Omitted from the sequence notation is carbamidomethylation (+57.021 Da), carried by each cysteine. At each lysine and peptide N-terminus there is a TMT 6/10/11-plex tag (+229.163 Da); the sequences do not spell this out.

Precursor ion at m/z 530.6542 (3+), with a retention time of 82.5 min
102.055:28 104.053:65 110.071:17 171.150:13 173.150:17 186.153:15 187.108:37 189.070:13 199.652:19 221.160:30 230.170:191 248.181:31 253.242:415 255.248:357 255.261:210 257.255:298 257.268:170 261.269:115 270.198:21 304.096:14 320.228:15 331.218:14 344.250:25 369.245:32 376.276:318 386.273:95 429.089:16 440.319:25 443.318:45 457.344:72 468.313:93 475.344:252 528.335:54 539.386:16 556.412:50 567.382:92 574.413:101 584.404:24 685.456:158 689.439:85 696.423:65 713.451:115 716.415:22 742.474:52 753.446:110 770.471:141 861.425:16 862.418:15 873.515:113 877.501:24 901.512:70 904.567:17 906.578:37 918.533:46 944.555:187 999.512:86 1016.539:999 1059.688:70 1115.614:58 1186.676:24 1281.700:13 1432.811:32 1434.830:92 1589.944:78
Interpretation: RVVEGMDVVK
Confidence in the match: near certain
PTMs: only the fixed ones
Molecular formula: C64[13C]8H126N16[15N]2O19S
Precursor error: +2.0 ppm
Bond coverage: 8 of 9
Measured neutral mass: 1588.941 Da
Explained peaks:
376.276: y1
475.344: y2
574.413: y3
689.439: y4
877.501: y6
386.273: b1
584.404: b3
713.451: b4
770.471: b5
901.512: b6
1016.539: b7
1115.614: b8
1186.676: y9-H2O
468.313: b2-NH3
567.382: b3-NH3
696.423: b4-NH3
753.446: b5-NH3
999.512: b7-NH3
457.344: a2
556.412: a3
685.456: a4
742.474: a5
873.515: a6
1589.944: p
189.070: GM internal
304.096: GMD internal
102.055: immonium E
104.053: immonium M
230.170: tag ion

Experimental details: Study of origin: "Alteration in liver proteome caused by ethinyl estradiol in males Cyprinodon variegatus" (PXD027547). Species sampled: Cyprinodon variegatus. Conditions of this sample: run type: fraction series; material: liver; sex: male; TMT mix: 5 ethinyl estradiol 100 ng/L pools and 5 solvent control (DMSO) pools; time: 7 days exposure. The peptides come from proteins digested with trypsin. The mass spectrometer used for acquisition was LTQ Orbitrap Elite.